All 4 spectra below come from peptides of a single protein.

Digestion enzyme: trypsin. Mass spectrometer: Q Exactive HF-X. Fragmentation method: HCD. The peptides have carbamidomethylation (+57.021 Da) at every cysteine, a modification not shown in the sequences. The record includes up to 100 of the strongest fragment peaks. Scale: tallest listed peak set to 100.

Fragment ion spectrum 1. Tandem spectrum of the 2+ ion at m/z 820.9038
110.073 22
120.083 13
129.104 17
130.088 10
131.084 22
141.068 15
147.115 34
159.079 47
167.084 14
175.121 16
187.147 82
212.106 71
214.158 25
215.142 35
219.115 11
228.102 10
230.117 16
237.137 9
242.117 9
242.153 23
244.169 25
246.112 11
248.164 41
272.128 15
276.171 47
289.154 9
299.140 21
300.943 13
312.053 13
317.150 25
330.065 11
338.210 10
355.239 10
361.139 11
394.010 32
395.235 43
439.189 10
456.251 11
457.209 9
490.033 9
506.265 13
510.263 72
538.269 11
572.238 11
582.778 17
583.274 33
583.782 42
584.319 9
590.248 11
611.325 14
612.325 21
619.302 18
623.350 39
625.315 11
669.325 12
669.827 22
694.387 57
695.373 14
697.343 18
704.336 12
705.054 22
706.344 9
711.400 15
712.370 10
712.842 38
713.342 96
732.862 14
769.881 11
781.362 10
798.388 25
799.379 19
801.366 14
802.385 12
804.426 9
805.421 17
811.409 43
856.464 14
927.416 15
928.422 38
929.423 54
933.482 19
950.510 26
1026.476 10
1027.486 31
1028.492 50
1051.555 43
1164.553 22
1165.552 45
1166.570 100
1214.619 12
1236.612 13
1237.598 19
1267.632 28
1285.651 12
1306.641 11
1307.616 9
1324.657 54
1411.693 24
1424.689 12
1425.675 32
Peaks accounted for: y1 +K 147.115, y2 +T 248.164, y3 +F 395.235, y4 +D 510.263, y5 +L 623.350, y6 +A 694.387, y8 +QQ 950.510, y9 +T 1051.555, y11 +TD 1267.632, y12 +G 1324.657, y13 +S 1411.693, y13 2+ 706.344, b2 +AS 159.079, b3 +A 230.117, b4 +S 317.150, b7 +GTD 590.248, y1-H2O 129.104, y1-NH3 130.088, y7-NH3 805.421, y8-NH3 933.482, y11-H2O 2+ 625.315, y12-H2O 1306.641, y13-H2O 2+ 697.343, y14-H2O 2+ 732.862, b2-H2O 141.068, b3-H2O 212.106, b4-H2O 299.140, b6-H2O 457.209, b7-H2O 572.238, a2 131.084, a4 289.154, SAS-H2O internal 228.102, SAS internal 246.112, SGTD internal 361.139, Imm-F 120.083
Call: ASASGTDTQQALDFTK
How sure: near certain
Also possible: -

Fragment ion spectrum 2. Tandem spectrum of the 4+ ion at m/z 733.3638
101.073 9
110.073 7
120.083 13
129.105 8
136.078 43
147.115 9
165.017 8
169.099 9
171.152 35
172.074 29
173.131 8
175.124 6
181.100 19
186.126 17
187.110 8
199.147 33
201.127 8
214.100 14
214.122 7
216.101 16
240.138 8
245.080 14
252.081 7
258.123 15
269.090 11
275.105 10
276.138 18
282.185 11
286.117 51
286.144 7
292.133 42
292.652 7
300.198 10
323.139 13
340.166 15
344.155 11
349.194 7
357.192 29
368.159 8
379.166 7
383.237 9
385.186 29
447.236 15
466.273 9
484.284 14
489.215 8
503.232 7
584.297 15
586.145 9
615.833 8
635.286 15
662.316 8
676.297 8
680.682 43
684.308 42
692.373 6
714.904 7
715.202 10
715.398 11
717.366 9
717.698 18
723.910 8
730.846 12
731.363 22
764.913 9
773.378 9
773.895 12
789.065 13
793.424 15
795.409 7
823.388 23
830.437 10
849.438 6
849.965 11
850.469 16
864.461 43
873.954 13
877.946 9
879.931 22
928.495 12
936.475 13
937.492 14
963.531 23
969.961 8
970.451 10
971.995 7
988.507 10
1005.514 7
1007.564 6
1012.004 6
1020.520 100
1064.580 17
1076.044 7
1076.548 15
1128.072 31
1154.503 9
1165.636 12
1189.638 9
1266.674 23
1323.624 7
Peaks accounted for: y1 +R 175.124, y4 +GNT 447.236, y5 +H 584.297, y5 2+ 292.652, y6 +F 731.363, y7 +V 830.437, y9 +SA 988.507, y12 +GYD 1323.624, y12 2+ 662.316, y13 2+ +H 730.846, y15 2+ +GQ 823.388, y16 2+ +L 879.931, y17 2+ +I 936.475, y18 2+ +A 971.995, y19 2+ +P 1020.520, y19 3+ 680.682, y21 2+ +SQ 1128.072, b2 +GN 172.074, b3 +N 286.117, b4 +V 385.186, y19-NH3 2+ 1012.004, y20-NH3 2+ 1076.044, b3-NH3 269.090, b4-NH3 368.159, b9-H2O 970.451, b15-H2O 2+ 795.409, a3 258.123, a4 357.192, PAI internal 282.185, YQS internal 379.166, Imm-Q 101.073, Imm-H 110.073, Imm-F 120.083, Imm-Y 136.078, y20-NH3 2+ M+1 1076.548
Call: GNNVYQSQPAILGQHGYDSAVFHGNTR
How sure: near certain
Also possible: -
Another precursor seems to contribute: VVTTTVATTEIMAK, 2+, precursor 732.91. Ions: y1 147.115, b2 199.147, b3 300.198, y3 349.194, y6 692.373, y7 793.424, y8 864.461, y9 963.531, y10 1064.580, y12 1266.674

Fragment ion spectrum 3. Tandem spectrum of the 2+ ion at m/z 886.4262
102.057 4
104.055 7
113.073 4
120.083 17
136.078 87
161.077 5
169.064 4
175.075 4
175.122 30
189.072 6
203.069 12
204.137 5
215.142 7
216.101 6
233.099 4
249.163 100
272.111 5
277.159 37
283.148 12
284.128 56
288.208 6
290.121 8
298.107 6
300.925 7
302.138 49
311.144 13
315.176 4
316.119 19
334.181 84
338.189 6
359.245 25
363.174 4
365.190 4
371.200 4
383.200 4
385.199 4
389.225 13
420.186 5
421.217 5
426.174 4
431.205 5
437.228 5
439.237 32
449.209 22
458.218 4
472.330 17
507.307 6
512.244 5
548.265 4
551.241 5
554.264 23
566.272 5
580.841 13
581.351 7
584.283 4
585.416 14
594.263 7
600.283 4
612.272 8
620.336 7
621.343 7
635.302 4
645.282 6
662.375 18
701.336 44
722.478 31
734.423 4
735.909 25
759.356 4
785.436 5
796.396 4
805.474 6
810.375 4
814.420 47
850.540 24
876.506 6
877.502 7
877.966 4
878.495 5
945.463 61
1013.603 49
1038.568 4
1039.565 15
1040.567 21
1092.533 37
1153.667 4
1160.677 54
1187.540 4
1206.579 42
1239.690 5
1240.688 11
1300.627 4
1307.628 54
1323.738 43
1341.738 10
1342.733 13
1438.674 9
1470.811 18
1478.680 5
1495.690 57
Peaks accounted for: y1 +R 175.122, y2 +Y 338.189, y3 +T 439.237, y4 +D 554.264, y5 +F 701.336, y6 +L 814.420, y7 +M 945.463, y8 +F 1092.533, y9 +N 1206.579, y10 +T 1307.628, y11 +M 1438.674, y12 +G 1495.690, b2 +YL 277.159, b3 +G 334.181, b5 +MT 566.272, b5-H2O 548.265, a2 249.163, GM-CO internal 161.077, GM internal 189.072, TN internal 216.101, MT internal 233.099, GMT-H2O internal 272.111, GMT internal 290.121, TNF internal 363.174, Imm-M 104.055, Imm-F 120.083, Imm-Y 136.078
Call: YLGMTNFMLFDTYR
How sure: near certain
Also possible: -
Another precursor seems to contribute: DSVFYFYQHLIALR, 2+, precursor 886.48. Ions: b2 203.069, y2 288.208, b3 302.138, y3 359.245, b4 449.209, y4 472.330, y5 585.416, b5 612.272, y6 722.478, y7 850.540, y8 1013.603, y9 1160.677, b9 1187.540, b10 1300.627, y10 1323.738, y11 1470.811

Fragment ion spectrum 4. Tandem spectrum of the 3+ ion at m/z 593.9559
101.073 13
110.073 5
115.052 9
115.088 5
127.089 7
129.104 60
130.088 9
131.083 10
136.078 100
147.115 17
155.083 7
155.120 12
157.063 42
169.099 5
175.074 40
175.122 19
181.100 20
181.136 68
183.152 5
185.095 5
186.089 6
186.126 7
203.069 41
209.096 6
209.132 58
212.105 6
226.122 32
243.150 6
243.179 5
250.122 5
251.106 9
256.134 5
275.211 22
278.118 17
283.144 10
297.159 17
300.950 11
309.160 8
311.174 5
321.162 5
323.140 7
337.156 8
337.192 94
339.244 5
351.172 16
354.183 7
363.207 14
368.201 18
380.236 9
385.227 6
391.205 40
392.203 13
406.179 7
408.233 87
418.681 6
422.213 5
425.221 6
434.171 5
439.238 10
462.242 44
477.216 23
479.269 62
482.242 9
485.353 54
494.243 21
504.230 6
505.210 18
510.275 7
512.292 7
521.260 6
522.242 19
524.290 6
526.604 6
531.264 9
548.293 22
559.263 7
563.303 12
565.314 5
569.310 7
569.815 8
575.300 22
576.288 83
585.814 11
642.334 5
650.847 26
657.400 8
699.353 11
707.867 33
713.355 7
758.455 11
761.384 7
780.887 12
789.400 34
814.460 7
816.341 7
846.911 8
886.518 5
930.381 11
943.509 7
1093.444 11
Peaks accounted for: y1 +K 147.115, y2 +K 275.211, y4 +PI 485.353, y4 2+ 243.179, y6 +GD 657.400, y7 +T 758.455, y8 +Q 886.518, y9 2+ +H 512.292, y10 2+ +N 569.310, y11 2+ +Y 650.847, y12 2+ +N 707.867, y13 2+ +Y 789.400, y13 3+ 526.604, y14 2+ +D 846.911, b2 +SD 203.069, y1-H2O 129.104, y1-NH3 130.088, y11-NH3 2+ 642.334, y12-NH3 2+ 699.353, y13-NH3 2+ 780.887, a2 175.074, PIK internal 339.244, Imm-Q 101.073, Imm-H 110.073, Imm-Y 136.078, y10 2+ M+1 569.815
Call: SDYNYNHQTGDPIKK
How sure: near certain
Also possible: -

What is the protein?
Lipoteichoic acid synthase (ltaSB, A0A1D2LX46, Brochothrix thermosphacta).

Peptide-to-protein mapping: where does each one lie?
YLGMTNFMLFDTYR (197-210), ASASGTDTQQALDFTK (219-234), GNNVYQSQPAILGQHGYDSAVFHGNTR (327-353), SDYNYNHQTGDPIKK (637-651).

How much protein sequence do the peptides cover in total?
The sequence coverage is 72 of 657 residues, equal to 11%.